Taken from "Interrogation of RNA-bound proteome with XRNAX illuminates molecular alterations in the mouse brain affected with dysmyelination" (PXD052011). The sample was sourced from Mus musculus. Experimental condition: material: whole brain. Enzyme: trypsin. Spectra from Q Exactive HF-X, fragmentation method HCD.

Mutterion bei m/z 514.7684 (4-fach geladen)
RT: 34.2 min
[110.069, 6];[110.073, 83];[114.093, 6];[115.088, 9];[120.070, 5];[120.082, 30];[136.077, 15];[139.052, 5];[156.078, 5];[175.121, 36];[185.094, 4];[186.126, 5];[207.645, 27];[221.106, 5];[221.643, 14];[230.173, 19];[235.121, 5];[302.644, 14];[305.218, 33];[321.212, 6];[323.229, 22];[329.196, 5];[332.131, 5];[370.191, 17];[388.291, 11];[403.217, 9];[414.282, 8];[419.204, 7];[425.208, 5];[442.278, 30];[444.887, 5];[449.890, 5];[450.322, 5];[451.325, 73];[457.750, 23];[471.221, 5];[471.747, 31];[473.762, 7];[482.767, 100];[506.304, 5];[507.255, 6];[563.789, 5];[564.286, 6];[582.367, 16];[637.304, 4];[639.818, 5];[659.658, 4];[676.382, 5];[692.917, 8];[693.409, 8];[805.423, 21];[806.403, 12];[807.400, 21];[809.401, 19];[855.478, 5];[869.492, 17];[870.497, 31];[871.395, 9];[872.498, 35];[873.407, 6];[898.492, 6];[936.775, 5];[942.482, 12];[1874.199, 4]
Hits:
1. [TMTpro]-HFSEHPSM[Oxidation]SNMK[TMTpro] (0.99)
Calculated mass: 2055.0163 Da; Error: +13.7 ppm; Matched intensity: 40%; Bonds covered: 8 of 11; Species: Mus musculus
Labelled peaks: 110.073 [Imm-H], 120.082 [Imm-F], 221.643 [b1++], 305.218 [intact tag], 332.131 [int(PSM[Oxidation])], 403.217 [b4++], 414.282 [a1], 425.208 [b8+++], 442.278 [b1], 451.325 [y1], 471.747 [b5++], 563.789 [b7++], 564.286 [b7++ 13C], 582.367 [y2], 637.304 [b8++], 676.382 [b3], 805.423 [b4], 942.482 [b5]